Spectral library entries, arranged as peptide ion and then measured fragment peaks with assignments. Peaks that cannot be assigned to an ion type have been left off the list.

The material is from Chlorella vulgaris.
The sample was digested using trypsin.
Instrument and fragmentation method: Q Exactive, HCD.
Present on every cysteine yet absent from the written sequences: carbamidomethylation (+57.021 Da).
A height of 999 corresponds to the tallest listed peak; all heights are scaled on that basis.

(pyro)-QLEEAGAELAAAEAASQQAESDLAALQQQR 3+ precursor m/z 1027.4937
102.055 299 imm(E)
175.119 618 y1
197.129 197 a2
225.124 422 b2
241.080 190 EE-H2O internal
259.092 217 EE internal
303.178 184 y2
354.166 456 b3
431.237 549 y3
483.209 812 b4
554.242 667 b5
559.291 728 y4
611.262 853 b6
672.377 595 y5
682.298 614 b7
743.417 999 y6
811.349 414 b8
814.449 486 y7
906.426 176 b9-H2O
995.467 200 b10
1129.584 399 y10
1258.634 598 y11
1329.663 528 y12
1672.805 311 y15
Certainty: 99%

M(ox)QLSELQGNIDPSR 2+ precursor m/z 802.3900
101.071 84 imm(Q)
175.119 109 y1
212.103 97 b2-CH4SO
242.150 40 QL internal
258.090 28 b2-H2O
259.074 136 b2-NH3
276.101 433 b2
325.187 108 b3-CH4SO
330.165 35 LSE internal
341.193 31 y3-H2O
342.176 44 y3-NH3
359.203 999 y3
371.175 34 b3-H2O
389.185 335 b3
458.208 29 b4-H2O
474.230 107 y4
476.215 41 b4
587.244 37 b5-H2O
587.315 38 y5
605.259 37 b5
701.354 55 y6
758.378 311 y7
869.412 59 y8-NH3
886.437 241 y8
999.523 213 y9
1128.562 130 y10
1130.556 26 b10
1215.595 403 y11
1328.685 223 y12
Certainty: 99%

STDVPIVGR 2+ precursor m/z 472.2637
158.092 29 y1-NH3
161.092 121 a2
171.076 228 b2-H2O
175.119 70 y1
183.149 89 PI-CO internal
189.087 94 b2
211.144 88 PI internal
217.082 32 TD internal
232.140 33 y2
271.176 85 y5²⁺
286.103 362 b3-H2O
304.114 359 b3
310.212 35 VPI internal
314.182 50 y3-NH3
331.209 59 y3
375.188 46 a4
385.171 14 b4-H2O
403.183 15 b4
444.292 50 y4
524.318 39 y5-NH3
541.345 999 y5
640.414 119 y6
755.440 190 y7
Certainty: 99%

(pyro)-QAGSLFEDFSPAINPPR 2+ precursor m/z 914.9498
120.081 999 imm(F)
155.081 258 a2
175.120 351 y1
309.119 365 b4-H2O
327.128 336 b4
369.223 750 y3
422.203 481 b5-H2O
440.214 397 b5
483.268 381 y4
764.441 630 y7
851.467 320 y8
1113.563 241 y10
Certainty: 99%

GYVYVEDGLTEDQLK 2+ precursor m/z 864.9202
101.071 232 imm(Q)
129.102 550 y1-H2O
136.076 999 imm(Y)
147.113 291 y1
193.097 762 a2
221.092 724 b2
235.144 584 YV-CO internal
263.139 350 YV internal
286.139 242 DGL internal
320.161 757 b3
483.221 288 b4
503.283 289 y4
733.369 234 y6
808.357 170 b7-H2O
903.483 336 y8
1018.501 227 y9
1147.549 559 y10
1246.611 348 y11
Certainty: 99%